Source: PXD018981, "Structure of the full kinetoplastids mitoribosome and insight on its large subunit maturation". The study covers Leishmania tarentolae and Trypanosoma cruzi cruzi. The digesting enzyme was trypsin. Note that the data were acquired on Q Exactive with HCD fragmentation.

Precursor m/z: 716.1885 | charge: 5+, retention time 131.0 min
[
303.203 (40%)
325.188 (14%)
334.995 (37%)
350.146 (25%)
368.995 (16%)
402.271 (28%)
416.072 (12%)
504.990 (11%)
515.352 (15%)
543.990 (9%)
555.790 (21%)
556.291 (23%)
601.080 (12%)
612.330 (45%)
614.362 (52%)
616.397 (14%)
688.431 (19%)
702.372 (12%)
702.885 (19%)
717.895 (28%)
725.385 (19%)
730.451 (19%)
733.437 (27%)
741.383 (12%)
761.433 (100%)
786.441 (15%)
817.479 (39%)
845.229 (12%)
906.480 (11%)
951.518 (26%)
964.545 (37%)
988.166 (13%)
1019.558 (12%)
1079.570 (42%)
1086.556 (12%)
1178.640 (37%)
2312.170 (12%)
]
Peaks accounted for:
- y3+, 303.203
- y4+, 402.271
- y5+, 515.352
- y6+, 616.397
- y7+, 730.451
- y8+, 817.479
- y9+, 964.545
- y10+, 1079.570
- y11+, 1178.640
- y13++, 702.372
- b6+, 614.362
- b7+, 761.433
- b10++, 555.790
- b11++, 612.330
- b19+++, 725.385
- a7+, 733.437
- internal PQV, 325.188
- internal PHD, 350.146
- b10++ 13C, 556.291
Call: IRSGSLFPHDLPLYAVNRHPQVDFSNTLVGVK, probability 90%
Molecular formula: C163H254N46O45
Calculated mass: 3575.9001 Da
Mass error: +1.7 ppm
Share of listed intensity explained: 68%
From protein: Mitochondrial small ribosomal subunit Rsm22 (LtaPh_2403200, A0A640KIN5)
Residues: 882-913
Species: Leishmania tarentolae
Stretches of unproven order: I1-L6, P8-D10, P12-H19, P20-Q21, G30-K32